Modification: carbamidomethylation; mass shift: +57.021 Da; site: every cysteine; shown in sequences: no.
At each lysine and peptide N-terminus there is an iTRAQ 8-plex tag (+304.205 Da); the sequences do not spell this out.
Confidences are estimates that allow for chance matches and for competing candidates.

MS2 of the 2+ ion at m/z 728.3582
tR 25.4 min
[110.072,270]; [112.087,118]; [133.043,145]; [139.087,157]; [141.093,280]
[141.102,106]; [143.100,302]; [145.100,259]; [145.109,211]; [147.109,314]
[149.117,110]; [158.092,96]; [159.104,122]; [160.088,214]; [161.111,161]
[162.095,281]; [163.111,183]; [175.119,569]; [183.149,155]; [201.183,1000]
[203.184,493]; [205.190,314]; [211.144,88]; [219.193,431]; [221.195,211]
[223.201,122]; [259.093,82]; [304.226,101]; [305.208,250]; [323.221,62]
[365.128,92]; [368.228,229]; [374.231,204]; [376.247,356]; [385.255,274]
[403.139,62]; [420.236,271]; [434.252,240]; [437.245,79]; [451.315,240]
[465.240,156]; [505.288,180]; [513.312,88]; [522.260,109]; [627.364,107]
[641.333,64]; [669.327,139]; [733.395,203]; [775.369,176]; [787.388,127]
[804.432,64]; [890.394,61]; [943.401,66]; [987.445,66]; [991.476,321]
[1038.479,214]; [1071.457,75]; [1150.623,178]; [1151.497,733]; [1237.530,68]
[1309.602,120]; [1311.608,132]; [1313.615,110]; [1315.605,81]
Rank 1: CGFCNQPIR (confidence 99%)
Molecular formula: C54[13C]7H98N19[15N]O17S2
Error: -3.2 ppm
Share of listed intensity explained: 30%
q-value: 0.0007
Order taken from the database: P7-I8
Peak labels: 175.119 y1; 385.255 y3; 513.312 y4; 627.364 y5; 787.388 y6; 991.476 y8; 465.240 b1; 522.260 b2; 669.327 b3; 943.401 b5; 1071.457 b6; 158.092 y1-17; 368.228 y3-17; 1151.497 b7-17; 437.245 a1; 641.333 a3; 365.128 internal GFC; 403.139 internal CNQ; 112.087 immonium R-17; 133.043 immonium C(cam); 305.208 whole tag

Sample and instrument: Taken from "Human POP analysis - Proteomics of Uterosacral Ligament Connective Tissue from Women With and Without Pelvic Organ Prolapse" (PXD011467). The specimen is from Homo sapiens. The proteins were cleaved with trypsin. Which instrument? Q Exactive.